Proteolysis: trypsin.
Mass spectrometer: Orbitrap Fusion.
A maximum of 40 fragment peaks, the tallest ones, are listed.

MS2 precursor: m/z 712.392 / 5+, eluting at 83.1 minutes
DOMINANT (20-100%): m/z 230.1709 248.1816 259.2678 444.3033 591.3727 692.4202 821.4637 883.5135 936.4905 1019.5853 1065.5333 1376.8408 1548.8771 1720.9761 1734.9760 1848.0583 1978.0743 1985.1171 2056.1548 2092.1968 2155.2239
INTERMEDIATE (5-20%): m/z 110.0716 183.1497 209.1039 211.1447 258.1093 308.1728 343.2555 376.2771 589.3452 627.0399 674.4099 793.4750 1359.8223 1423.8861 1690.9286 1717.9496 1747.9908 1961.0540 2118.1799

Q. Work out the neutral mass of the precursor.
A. Evaluating 5 × (m/z − 1.00728) gives 3556.924 Da.

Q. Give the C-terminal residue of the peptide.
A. K = lysine.

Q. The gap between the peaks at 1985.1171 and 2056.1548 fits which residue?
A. The difference is 71.0377, which corresponds to alanine (A), residue mass 71.0371.

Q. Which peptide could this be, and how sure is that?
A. [+229.1629]-LTFTEDEQPIVAHIWGDK[+229.1629]PENFRK[+229.1629]
How sure: secure

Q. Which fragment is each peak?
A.
1734.9760  y10
1376.8408  y7
1848.0583  y11
936.4905  b6
1985.1171  y12
2056.1548  y13
230.1709  cleaved tag
2155.2239  y14
591.3727  b3
692.4202  b4
444.3033  b2
1019.5853  y6
821.4637  b5
1065.5333  b7
183.1497  PI-CO internal
110.0716  H immonium
674.4099  b4-H2O
1717.9496  y10-NH3
376.2771  y1
211.1447  PI internal
258.1093  EQ internal
343.2555  b1
209.1039  AH internal
308.1728  VAH internal
1359.8223  y7-NH3

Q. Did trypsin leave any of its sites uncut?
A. 1 in total, after R23.

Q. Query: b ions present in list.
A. b1, b2, b3, b4, b5, b6 and b7.

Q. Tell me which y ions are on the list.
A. y1, y6, y7, y10, y11, y12, y13 and y14.

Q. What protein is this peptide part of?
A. Probable tRNA-dihydrouridine synthase 2 (dus2, O31546), residues 63 to 86.